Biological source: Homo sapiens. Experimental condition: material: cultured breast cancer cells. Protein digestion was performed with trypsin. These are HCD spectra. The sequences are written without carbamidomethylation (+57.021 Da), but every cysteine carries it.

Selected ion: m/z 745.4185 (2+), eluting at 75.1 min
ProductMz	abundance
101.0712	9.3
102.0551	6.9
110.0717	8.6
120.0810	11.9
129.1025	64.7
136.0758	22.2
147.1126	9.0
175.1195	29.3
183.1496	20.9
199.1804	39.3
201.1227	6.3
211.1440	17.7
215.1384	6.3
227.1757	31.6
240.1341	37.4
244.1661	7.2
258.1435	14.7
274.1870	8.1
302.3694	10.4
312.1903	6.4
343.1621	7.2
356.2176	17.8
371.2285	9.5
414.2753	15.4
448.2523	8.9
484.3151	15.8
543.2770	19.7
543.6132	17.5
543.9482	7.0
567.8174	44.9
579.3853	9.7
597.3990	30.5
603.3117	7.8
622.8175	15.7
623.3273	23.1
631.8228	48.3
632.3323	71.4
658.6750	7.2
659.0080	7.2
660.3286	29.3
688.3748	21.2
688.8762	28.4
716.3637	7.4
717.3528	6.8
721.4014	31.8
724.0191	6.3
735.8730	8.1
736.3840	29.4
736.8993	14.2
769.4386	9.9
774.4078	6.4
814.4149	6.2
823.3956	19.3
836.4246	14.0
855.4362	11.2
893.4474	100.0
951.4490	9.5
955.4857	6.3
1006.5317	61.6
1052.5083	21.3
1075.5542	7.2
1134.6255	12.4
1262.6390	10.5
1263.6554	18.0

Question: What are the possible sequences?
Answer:
* LLEKLGDGSFGVVR 99%

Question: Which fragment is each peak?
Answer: 102.0551 -> immonium E, 120.0810 -> immonium F, 175.1195 -> y1, 199.1804 -> a2, 227.1757 -> b2, 240.1341 -> internal EK-H2O, 258.1435 -> internal EK, 274.1870 -> y2, 343.1621 -> internal LGDG, 356.2176 -> b3, 371.2285 -> internal LEK, 448.2523 -> b9-H2O^2, 484.3151 -> b4, 567.8174 -> y11^2, 579.3853 -> b5-H2O, 597.3990 -> b5, 623.3273 -> y12-H2O^2, 632.3323 -> y12^2, 688.8762 -> y13^2, 721.4014 -> y7, 736.8993 -> parent-NH3^2, 769.4386 -> b7, 836.4246 -> y8, 893.4474 -> y9, 1006.5317 -> y10, 1134.6255 -> y11, 1263.6554 -> y12

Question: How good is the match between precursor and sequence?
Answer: With a calculated m/z of 745.4223, the error comes to -5.1 ppm.